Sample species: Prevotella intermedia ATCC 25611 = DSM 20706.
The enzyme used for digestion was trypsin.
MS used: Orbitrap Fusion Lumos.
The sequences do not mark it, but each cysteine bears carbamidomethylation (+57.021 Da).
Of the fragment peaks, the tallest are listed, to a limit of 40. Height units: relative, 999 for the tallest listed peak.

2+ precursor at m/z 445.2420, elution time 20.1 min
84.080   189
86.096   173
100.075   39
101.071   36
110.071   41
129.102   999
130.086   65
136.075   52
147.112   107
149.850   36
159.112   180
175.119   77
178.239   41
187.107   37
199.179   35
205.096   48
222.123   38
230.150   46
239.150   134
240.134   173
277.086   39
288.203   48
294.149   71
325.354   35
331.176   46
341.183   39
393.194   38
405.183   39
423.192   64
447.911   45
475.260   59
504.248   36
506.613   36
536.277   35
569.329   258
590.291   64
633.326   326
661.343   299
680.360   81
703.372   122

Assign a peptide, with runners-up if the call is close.
KQPIEM[+15.9949]K (prob. 99%)

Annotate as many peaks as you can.
129.102 y1-H2O
633.326 y5
569.329 y5-CH4SO
84.080 imm. K-NH3
86.096 imm. L/I
240.134 b2-NH3
239.150 b2-H2O
147.112 y1
294.149 y2
130.086 y1-NH3
423.192 y3
230.150 y2-CH4SO
405.183 y3-H2O
101.071 imm. Q
536.277 y4